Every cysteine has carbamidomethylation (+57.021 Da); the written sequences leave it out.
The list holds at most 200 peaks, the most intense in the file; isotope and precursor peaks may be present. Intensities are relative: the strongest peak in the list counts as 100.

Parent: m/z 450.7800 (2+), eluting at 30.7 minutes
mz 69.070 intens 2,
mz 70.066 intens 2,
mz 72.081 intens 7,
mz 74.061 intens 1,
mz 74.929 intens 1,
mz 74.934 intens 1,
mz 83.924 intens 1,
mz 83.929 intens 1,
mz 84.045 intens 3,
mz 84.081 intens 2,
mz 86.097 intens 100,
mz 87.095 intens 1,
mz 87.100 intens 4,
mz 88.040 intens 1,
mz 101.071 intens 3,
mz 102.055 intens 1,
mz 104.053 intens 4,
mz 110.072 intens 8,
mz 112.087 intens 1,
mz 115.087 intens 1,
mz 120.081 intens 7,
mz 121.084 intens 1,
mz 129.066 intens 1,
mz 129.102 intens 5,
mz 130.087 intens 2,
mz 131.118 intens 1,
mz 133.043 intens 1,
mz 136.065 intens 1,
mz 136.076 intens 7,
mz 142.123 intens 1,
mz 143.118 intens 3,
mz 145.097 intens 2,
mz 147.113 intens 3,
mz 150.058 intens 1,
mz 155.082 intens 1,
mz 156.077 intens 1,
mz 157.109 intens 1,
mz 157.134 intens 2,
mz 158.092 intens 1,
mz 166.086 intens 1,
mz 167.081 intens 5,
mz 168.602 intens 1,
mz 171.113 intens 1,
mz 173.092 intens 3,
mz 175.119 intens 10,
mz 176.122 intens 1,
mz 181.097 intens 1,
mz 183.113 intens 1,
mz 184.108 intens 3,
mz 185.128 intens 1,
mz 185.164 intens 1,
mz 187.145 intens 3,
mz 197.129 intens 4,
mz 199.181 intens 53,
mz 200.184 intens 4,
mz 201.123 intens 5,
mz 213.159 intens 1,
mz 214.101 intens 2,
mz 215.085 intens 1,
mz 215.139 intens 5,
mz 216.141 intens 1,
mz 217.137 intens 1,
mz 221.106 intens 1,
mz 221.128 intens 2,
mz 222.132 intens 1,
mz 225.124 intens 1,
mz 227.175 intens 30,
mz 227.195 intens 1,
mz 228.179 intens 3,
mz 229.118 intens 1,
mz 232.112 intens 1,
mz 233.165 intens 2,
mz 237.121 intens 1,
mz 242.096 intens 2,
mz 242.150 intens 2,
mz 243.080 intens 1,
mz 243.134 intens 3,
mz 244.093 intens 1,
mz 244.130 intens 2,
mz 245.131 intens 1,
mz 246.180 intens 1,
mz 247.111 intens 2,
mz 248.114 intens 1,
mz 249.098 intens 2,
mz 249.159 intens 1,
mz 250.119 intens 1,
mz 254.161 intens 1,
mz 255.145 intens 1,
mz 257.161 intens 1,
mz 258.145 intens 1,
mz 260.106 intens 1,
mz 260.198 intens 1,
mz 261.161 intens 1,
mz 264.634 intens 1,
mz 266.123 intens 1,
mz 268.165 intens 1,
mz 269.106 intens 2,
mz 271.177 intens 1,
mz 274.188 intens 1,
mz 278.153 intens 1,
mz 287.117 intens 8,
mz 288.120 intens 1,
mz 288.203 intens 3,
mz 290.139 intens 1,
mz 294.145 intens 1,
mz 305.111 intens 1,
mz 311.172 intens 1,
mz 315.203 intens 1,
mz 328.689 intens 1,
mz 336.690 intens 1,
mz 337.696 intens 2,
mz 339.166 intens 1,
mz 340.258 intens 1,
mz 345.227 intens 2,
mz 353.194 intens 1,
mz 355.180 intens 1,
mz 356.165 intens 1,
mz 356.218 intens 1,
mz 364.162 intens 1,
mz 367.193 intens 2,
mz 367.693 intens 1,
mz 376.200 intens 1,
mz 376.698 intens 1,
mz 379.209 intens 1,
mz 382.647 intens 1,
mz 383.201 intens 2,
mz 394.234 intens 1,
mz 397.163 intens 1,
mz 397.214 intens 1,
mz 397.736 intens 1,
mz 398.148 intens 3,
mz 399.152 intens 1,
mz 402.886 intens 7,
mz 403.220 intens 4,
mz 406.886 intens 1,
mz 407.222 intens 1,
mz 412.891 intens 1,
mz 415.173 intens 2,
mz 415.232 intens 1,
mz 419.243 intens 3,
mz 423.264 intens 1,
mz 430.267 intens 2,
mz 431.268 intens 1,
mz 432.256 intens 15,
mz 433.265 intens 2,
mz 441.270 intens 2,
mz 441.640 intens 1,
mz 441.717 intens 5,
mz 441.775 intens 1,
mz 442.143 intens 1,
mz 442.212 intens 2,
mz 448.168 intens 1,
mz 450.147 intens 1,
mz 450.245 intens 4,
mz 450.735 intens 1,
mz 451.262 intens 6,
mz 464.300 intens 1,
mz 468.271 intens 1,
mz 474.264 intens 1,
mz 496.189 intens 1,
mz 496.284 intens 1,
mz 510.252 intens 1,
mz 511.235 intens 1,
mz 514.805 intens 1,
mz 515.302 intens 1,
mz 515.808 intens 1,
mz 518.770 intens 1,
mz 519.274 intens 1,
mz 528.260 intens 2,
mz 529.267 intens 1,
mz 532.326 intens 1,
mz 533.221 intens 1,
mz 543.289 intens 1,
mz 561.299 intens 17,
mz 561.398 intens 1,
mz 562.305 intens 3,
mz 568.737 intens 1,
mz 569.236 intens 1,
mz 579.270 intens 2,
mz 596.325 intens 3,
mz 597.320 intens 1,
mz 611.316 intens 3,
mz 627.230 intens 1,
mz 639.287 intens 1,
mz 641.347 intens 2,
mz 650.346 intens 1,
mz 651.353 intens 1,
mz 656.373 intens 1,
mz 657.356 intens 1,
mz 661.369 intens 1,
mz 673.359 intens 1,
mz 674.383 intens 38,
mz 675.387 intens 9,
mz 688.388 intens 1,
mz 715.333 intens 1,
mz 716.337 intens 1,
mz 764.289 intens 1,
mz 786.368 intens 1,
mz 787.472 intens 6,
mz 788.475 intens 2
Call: ILLESAVR, 99%
Mods: none
Theoretical neutral mass: 899.5440 Da
Mass error: +1.6 ppm
Share of listed intensity explained: 60%
Bond coverage: 7 of 7
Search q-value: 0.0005
From protein: Cytoplasmic aconitate hydratase (PSYICH_LOCUS13773, A0A9P0DBD9)
Protein positions: 42-49
Organism: Psylliodes chrysocephalus
Precursor neutral mass: 899.545 Da
Peaks accounted for: 175.119 y(1)+; 274.188 y(2)+; 345.227 y(3)+; 432.256 y(4)+; 561.299 y(5)+; 674.383 y(6)+; 337.696 y(6)++; 787.472 y(7)+; 394.234 y(7)++; 227.175 b(2)+; 340.258 b(3)+; 157.109 y(1)-H2O+; 158.092 y(1)-NH3+; 257.161 y(2)-NH3+; 415.232 y(4)-NH3+; 543.289 y(5)-H2O+; 656.373 y(6)-H2O+; 657.356 y(6)-NH3+; 328.689 y(6)-H2O++; 199.181 a(2)+; 143.118 internal AV-CO; 171.113 internal AV; 215.139 internal LE-CO; 225.124 internal LE-H2O; 243.134 internal LE; 258.145 internal SAV; 288.120 internal ESA; 356.218 internal LLE; 72.081 immonium V; 84.045 immonium E-H2O; 86.097 immonium L/I; 102.055 immonium E; 112.087 immonium R-NH3; 87.100 immonium L/I iso1; 176.122 y(1)+ iso1; 200.184 a(2)+ iso1; 216.141 internal LE-CO iso1; 228.179 b(2)+ iso1; 562.305 y(5)+ iso1; 675.387 y(6)+ iso1; 788.475 y(7)+ iso1

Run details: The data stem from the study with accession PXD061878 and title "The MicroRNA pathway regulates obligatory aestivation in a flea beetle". The sample under study is from Psylliodes chrysocephalus. Sample conditions: material: whole body, adult females (pool of 4). The digest was prepared with trypsin. Mass spectrometer: Q Exactive. Fragmentation method: HCD.